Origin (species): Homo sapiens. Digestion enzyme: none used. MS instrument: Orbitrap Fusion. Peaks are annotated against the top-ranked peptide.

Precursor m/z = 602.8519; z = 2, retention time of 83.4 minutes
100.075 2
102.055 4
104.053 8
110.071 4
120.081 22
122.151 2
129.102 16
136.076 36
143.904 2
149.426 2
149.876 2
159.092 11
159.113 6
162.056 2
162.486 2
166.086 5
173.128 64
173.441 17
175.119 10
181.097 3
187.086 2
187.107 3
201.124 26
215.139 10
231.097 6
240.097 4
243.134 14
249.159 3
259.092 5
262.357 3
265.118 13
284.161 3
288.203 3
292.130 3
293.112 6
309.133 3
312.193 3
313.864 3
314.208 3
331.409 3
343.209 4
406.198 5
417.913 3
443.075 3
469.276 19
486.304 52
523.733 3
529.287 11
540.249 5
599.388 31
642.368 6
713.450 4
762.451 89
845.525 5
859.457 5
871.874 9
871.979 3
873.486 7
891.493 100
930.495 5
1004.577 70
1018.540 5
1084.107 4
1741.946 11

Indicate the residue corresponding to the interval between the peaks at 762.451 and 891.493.
gap=129.042; residue=glutamate (E); residue mass=129.043

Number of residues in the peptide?
10 residues in total.

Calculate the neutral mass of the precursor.
M = (m/z − 1.00728) × 2 = 1203.689 Da.

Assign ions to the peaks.
imm E = 102.055 | imm Y = 136.076 | a2 = 173.128 | y1 = 175.119 | b2 = 201.124 | internal TL = 215.139 | internal IE = 243.134 | internal EY-28 = 265.118 | y2 = 288.203 | internal EY = 293.112 | internal LPT = 312.193 | b3 = 314.208 | internal IEY = 406.198 | y4-17 = 469.276 | y4 = 486.304 | y5 = 599.388 | y6 = 762.451 | y7-18 = 873.486 | y7 = 891.493 | y8 = 1004.577

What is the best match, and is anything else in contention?
- SIIEYLPTLR (high, 99%)